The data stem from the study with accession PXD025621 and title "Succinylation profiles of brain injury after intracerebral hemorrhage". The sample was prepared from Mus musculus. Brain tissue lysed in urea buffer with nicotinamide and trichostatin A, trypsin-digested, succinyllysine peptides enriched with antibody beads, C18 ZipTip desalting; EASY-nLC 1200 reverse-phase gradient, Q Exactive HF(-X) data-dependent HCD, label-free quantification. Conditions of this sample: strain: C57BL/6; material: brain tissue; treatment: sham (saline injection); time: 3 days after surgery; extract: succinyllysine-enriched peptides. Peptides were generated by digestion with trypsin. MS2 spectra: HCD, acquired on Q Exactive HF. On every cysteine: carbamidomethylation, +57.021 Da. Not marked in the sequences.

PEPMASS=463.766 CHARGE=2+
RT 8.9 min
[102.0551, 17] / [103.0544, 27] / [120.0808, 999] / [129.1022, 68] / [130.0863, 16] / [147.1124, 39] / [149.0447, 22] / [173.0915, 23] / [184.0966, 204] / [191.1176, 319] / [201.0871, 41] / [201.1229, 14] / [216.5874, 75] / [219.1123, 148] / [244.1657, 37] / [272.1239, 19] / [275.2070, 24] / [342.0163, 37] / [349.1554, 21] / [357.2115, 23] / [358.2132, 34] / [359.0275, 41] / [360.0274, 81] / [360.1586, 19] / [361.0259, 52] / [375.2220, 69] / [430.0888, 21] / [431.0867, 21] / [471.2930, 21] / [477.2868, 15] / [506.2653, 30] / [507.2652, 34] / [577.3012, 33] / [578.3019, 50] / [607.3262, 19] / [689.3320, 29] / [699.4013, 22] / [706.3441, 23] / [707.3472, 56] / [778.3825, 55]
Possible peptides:
- AGVK[Succinyl]INPK, probability 90%
Mods: succinylation on K4; Molecular formula: C41H71N11O13; Monoisotopic mass: 925.5233 Da; Residues the ladder does not order: A1-V3
What each peak is: 129.1022 is y_1-H2O | 147.1124 is y_1 | 244.1657 is y_2 | 358.2132 is y_3 | 699.4013 is y_5 | 471.2930 is y_4 | 130.0863 is y_1-NH3